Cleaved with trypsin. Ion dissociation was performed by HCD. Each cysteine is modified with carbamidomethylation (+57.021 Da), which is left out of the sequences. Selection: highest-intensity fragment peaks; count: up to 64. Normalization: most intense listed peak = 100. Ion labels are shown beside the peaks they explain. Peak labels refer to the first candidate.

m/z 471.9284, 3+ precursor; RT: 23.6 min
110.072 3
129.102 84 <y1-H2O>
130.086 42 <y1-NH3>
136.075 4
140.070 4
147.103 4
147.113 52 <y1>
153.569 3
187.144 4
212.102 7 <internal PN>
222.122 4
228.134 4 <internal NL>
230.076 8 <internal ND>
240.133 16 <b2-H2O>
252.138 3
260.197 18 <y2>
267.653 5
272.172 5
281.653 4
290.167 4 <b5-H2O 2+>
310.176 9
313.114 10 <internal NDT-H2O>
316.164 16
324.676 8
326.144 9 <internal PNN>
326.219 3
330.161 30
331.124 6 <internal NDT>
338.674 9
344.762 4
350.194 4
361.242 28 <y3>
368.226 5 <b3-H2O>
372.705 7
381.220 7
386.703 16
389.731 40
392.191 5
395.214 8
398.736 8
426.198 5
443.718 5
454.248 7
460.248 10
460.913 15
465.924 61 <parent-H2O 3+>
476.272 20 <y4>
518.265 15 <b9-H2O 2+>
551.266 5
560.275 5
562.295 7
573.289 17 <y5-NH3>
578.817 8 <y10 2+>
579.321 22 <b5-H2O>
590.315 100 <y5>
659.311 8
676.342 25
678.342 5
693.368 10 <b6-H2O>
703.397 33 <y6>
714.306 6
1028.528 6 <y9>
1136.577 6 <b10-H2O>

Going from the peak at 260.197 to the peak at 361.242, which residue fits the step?
Spacing 101.045 -> threonine (T), residue mass 101.048.

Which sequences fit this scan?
{"EKKPNNLNDTIK": "firm"}